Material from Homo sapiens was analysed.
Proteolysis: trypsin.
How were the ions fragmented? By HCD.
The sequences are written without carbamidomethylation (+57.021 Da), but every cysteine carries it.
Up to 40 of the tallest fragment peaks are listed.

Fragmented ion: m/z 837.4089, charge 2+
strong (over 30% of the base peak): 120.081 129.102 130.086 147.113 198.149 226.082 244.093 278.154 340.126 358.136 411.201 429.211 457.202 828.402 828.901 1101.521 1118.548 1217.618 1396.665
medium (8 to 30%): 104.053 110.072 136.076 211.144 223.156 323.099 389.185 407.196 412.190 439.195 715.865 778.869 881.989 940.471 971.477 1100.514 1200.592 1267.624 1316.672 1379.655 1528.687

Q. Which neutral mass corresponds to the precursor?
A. With 1.00728 as the proton mass, (m/z − 1.00728) × 2 = 1672.803 Da.

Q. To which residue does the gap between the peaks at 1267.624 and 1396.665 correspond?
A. The gap amounts to 129.041; the matching residue is glutamate (E) at residue mass 129.043.

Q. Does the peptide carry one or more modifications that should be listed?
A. No, none to report.

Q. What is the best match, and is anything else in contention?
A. ENNVVFNRFFEMK [very high]

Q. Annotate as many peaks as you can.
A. y9 (1217.618) | b3 (358.136) | y2 (278.154) | y1 (147.113) | y8 (1118.548) | precursor-NH3++ (828.901) | b2 (244.093) | y1-H2O (129.102) | precursor-H2O++ (828.402) | b11 (1396.665) | b4 (457.202) | b3-H2O (340.126) | Imm-F (120.081) | y8-NH3 (1101.521) | y1-NH3 (130.086) | b2-H2O (226.082) | a4 (429.211) | y3-H2O (389.185) | y7 (971.477) | b4-H2O (439.195) | y11++ (715.865) | Imm-M (104.053) | y3 (407.196) | b10 (1267.624) | y9-NH3 (1200.592) | y10 (1316.672)

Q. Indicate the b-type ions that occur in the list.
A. b2, b3, b4, b10 and b11.

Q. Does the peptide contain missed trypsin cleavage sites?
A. The sequence shows 1: after R8.

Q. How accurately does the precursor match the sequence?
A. Error in ppm: +0.1 (calculated m/z 837.4089).

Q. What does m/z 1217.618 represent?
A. Assignment for m/z 1217.618: y9, i.e. the last 9 residues (VFNRFFEMK), charge 1+.